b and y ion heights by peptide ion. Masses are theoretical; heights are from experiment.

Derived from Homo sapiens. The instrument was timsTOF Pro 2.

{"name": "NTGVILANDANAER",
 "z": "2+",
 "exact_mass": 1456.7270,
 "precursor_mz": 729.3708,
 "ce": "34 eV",
 "peak_list": [[216.098,63,"b2"],[273.119,52,"b3"],[304.162,34,"y2"],[372.188,100,"b4"],[375.199,50,"y3"],[485.272,82,"b5"],[489.242,38,"y4"],[560.279,48,"y5"],[598.356,20,"b6"],[669.393,26,"b7"],[675.306,53,"y6"],[783.436,31,"b8"],[789.349,87,"y7"],[860.386,60,"y8"],[898.463,30,"b9"],[973.470,62,"y9"],[1083.543,71,"b11"],[1086.554,82,"y10"],[1185.622,26,"y11"],[1242.644,31,"y12"]]}

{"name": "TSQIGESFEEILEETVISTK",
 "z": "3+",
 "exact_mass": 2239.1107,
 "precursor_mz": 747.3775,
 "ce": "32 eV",
 "peak_list": [[317.146,55,"b3"],[335.193,89,"y3"],[430.230,85,"b4"],[448.277,89,"y4"],[510.285,84,"y9++"],[547.345,49,"y5"],[616.294,45,"b6"],[648.393,44,"y6"],[703.326,42,"b7"],[769.403,76,"y13++"],[777.435,87,"y7"],[850.394,30,"b8"],[905.951,38,"y16++"],[906.478,100,"y8"],[979.437,47,"b9"],[1019.562,64,"y9"],[1026.523,45,"y18++"],[1108.479,19,"b10"],[1132.646,34,"y10"],[1221.563,55,"b11"],[1261.689,18,"y11"],[1334.647,27,"b12"]]}

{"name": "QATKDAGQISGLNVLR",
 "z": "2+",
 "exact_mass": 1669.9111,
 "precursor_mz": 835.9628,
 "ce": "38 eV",
 "peak_list": [[429.246,72,"b4"],[501.314,56,"y4"],[544.273,55,"b5"],[614.398,76,"y5"],[671.420,24,"y6"],[758.452,100,"y7"],[800.390,49,"b8"],[871.536,38,"y8"],[999.595,13,"y9"],[1000.506,70,"b10"],[1056.616,93,"y10"],[1127.653,65,"y11"],[1242.680,79,"y12"]]}

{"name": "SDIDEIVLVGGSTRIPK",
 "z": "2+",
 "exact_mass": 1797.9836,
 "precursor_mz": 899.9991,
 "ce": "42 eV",
 "peak_list": [[431.177,56,"b4"],[560.220,94,"b5"],[673.304,100,"b6"],[758.452,55,"y7"],[772.372,83,"b7"],[815.473,70,"y8"],[885.456,30,"b8"],[914.542,31,"y9"],[984.525,45,"b9"],[1027.626,71,"y10"],[1126.694,45,"y11"],[1239.778,51,"y12"],[1368.821,27,"y13"],[1555.833,31,"b15"]]}

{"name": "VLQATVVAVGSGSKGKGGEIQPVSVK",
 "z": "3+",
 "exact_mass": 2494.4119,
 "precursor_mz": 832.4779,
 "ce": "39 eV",
 "peak_list": [[246.181,55,"y2"],[341.218,14,"b3"],[412.255,35,"b4"],[513.303,100,"b5"],[529.334,17,"y5"],[599.843,29,"y12++"],[612.372,44,"b6"],[657.393,59,"y6"],[711.440,35,"b7"],[741.936,70,"b16++"],[770.477,40,"y7"],[779.433,16,"y16++"],[782.477,46,"b8"],[807.944,46,"y17++"],[857.478,52,"y18++"],[863.478,41,"b19++"],[892.997,19,"y19++"],[938.567,25,"b10"],[942.531,66,"y20++"],[992.065,48,"y21++"],[1013.563,32,"y10"],[1042.589,63,"y22++"],[1078.108,40,"y23++"],[1142.137,47,"y24++"],[1198.679,36,"y12"],[1470.828,21,"y15"]]}

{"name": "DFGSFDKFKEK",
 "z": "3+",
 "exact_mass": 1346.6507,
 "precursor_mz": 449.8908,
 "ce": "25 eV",
 "peak_list": [[263.103,9,"b2"],[276.155,6,"y2"],[404.250,12,"y3"],[471.258,8,"y7++"],[514.774,13,"y8++"],[543.285,100,"y9++"],[551.319,12,"y4"],[616.819,22,"y10++"],[679.414,16,"y5"],[794.441,9,"y6"],[941.509,13,"y7"],[1028.541,8,"y8"],[1085.563,4,"y9"]]}

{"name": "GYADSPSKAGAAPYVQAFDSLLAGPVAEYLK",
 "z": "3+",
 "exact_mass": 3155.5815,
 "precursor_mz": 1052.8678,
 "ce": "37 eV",
 "peak_list": [[292.129,58,"b3"],[494.188,57,"b5"],[552.303,44,"y4"],[623.340,38,"y5"],[718.346,34,"b15++"],[782.376,50,"b16++"],[797.430,51,"y15++"],[817.894,48,"b17++"],[819.461,100,"y7"],[876.483,75,"y8"],[947.520,41,"y9"],[948.942,39,"b19++"],[992.458,50,"b20++"],[1005.464,59,"b11"],[1049.000,53,"b21++"],[1060.604,32,"y10"],[1076.501,56,"b12"],[1076.570,10,"y20++"],[1105.542,55,"b22++"],[1141.060,37,"b23++"],[1169.571,53,"b24++"],[1283.681,36,"y25++"],[1375.724,24,"y27++"],[1505.745,37,"b30++"]]}

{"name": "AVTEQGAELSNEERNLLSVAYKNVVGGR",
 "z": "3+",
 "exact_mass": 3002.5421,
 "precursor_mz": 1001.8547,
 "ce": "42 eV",
 "peak_list": [[272.160,55,"b3"],[446.754,50,"y8++"],[482.272,100,"y9++"],[529.262,20,"b5"],[601.342,18,"y6"],[657.320,33,"b7"],[729.437,44,"y7"],[786.363,45,"b8"],[888.000,75,"y16++"],[892.500,36,"y8"],[899.447,38,"b9"],[963.537,34,"y9"],[971.479,43,"b18++"],[986.479,23,"b10"],[1021.013,89,"b19++"],[1062.605,26,"y10"],[1174.122,10,"y21++"],[1209.640,48,"y22++"],[1238.151,64,"y23++"],[1262.722,9,"y12"],[1302.180,46,"y24++"],[1366.702,23,"y25++"],[1489.849,60,"y14"]]}

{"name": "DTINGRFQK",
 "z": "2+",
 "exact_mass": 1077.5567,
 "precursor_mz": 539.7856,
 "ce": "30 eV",
 "peak_list": [[275.171,9,"y2"],[330.166,10,"b3"],[422.240,7,"y3"],[444.209,10,"b4"],[501.230,8,"b5"],[578.341,7,"y4"],[635.362,7,"y5"],[657.331,11,"b6"],[749.405,100,"y6"],[804.400,10,"b7"],[862.489,24,"y7"],[932.458,9,"b8"],[963.537,2,"y8"]]}

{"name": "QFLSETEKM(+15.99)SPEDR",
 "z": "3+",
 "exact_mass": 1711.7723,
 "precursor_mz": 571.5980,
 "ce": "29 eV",
 "peak_list": [[389.218,14,"b3"],[419.188,15,"y3"],[439.705,38,"y7++"],[504.227,18,"y8++"],[516.241,54,"y4"],[554.751,30,"y9++"],[555.760,24,"b9++"],[603.273,73,"y5"],[605.293,5,"b5"],[619.272,56,"y10++"],[662.788,55,"y11++"],[706.341,19,"b6"],[719.330,100,"y12++"],[750.309,23,"y6"],[792.864,42,"y13++"],[835.383,15,"b7"],[963.478,23,"b8"],[1007.446,18,"y8"]]}

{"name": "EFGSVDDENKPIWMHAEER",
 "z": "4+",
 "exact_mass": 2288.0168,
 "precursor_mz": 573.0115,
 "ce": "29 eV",
 "peak_list": [[277.118,21,"b2"],[334.140,43,"b3"],[386.674,59,"y6++"],[421.172,45,"b4"],[433.204,35,"y3"],[479.714,35,"y7++"],[504.241,64,"y4"],[536.256,40,"y8++"],[584.782,63,"y9++"],[641.300,100,"y5"],[648.830,40,"y10++"],[666.309,49,"b12++"],[705.851,75,"y11++"],[750.294,35,"b7"],[770.372,38,"y12++"],[772.341,28,"y6"],[827.886,87,"y13++"],[885.399,52,"y14++"],[893.399,35,"b15++"],[934.933,62,"y15++"],[958.420,7,"y7"],[1006.960,48,"y17++"],[1071.504,63,"y8"],[1080.494,16,"y18++"],[1168.557,30,"y9"],[1296.652,27,"y10"]]}